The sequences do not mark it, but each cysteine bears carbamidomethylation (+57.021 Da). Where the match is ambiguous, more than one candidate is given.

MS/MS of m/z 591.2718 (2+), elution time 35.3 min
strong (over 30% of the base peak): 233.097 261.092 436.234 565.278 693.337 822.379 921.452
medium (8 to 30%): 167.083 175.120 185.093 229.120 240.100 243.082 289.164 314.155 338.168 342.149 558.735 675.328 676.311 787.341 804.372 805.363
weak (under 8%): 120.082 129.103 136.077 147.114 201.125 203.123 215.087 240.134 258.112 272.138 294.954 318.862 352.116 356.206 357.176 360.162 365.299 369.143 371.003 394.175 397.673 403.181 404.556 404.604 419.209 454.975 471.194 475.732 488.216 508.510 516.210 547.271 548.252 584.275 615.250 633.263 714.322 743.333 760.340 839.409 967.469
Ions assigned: imm. F 120.082, y1 175.120, int(VE-CO) 201.125, int(VE) 229.120, a2 233.097, int(EQ-H2O) 240.100, b2-H2O 243.082, int(EQ) 258.112, b2 261.092, y2-NH3 272.138, y2 289.164, y5-H2O(2+) 338.168, b3-H2O 342.149, b3 360.162, y6-NH3(2+) 403.181, y3-NH3 419.209, y3 436.234, b4-H2O 471.194, y4-H2O 547.271, y4-NH3 548.252, y4 565.278, y5-H2O 675.328, y5-NH3 676.311, y5 693.337, y6-H2O 804.372, y6 822.379, y7 921.452
Likeliest peptide: EMVEQEFNR, probability 99%
Molecular formula: C49H76N14O18S | Calculated monoisotopic mass: 1180.5183 Da | Precursor error: +9.1 ppm | Bonds covered: 7 of 8 | From protein: Lysine-specific histone demethylase 1A (KDM1A, O60341) | Order taken from the database: E1-M2

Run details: Biological source: Homo sapiens. Dissociation method: HCD.